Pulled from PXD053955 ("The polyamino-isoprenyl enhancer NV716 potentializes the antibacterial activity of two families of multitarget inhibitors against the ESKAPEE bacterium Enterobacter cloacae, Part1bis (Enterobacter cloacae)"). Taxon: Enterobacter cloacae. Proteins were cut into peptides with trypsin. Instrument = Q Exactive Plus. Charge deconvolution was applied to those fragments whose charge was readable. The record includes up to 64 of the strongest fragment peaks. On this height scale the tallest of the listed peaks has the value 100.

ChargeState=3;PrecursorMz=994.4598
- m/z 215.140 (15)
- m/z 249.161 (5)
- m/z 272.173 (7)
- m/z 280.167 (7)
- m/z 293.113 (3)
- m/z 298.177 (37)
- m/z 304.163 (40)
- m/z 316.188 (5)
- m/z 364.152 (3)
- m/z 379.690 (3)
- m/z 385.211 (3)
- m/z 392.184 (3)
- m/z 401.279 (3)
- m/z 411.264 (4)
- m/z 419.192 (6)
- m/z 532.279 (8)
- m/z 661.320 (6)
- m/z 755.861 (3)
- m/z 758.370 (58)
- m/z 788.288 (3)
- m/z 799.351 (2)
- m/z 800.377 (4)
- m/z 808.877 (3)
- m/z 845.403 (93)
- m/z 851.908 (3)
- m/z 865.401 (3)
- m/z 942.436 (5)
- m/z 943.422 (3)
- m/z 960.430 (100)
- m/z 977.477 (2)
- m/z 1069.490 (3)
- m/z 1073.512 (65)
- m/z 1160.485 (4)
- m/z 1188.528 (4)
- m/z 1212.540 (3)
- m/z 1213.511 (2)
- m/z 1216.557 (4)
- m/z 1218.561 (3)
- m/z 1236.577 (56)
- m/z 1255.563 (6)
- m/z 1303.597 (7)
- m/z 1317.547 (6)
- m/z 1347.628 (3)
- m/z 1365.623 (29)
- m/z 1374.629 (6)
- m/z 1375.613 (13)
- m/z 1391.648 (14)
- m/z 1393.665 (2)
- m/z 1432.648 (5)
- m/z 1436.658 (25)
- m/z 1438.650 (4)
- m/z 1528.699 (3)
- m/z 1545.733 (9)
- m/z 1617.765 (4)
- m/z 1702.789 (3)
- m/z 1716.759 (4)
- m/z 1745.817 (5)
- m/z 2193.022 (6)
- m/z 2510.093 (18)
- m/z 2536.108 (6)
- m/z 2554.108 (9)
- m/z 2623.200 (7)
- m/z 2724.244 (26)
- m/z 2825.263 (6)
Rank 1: ITTLSDDGEHFSAK[Carbamyl]AEYLDSPELDER (0.90)
Chemical formula: C127H193N33O50; Calculated mass: 2980.3574 Da; Precursor error: +0.1 ppm; Intensity explained: 78%
What each peak is:
| m/z | ion |
|---|---|
| 215.140 | b(2) |
| 293.113 | int(EY) |
| 298.177 | b(3)-H2O |
| 304.163 | y(2) |
| 316.188 | b(3) |
| 364.152 | int(AEY) |
| 379.690 | y(6)^2 |
| 392.184 | int(YLD) |
| 411.264 | b(4)-H2O |
| 419.192 | y(3) |
| 532.279 | y(4) |
| 661.320 | y(5) |
| 758.370 | y(6) |
| 800.377 | b(15)-NH3^2 |
| 808.877 | b(15)^2 |
| 845.403 | y(7) |
| 942.436 | y(8)-H2O |
| 960.430 | y(8) |
| 1069.490 | b(10) |
| 1073.512 | y(9) |
| 1216.557 | b(11) |
| 1218.561 | y(10)-H2O |
| 1236.577 | y(10) |
| 1303.597 | b(12) |
| 1347.628 | y(11)-H2O |
| 1365.623 | y(11) |
| 1374.629 | b(13) |
| 1375.613 | y(24)-NH3^2 |
| 1436.658 | y(12) |
| 1528.699 | b(14)-NH3 |
| 1545.733 | b(14) |
| 1745.817 | b(16) |
| 2536.108 | y(22)-NH3 |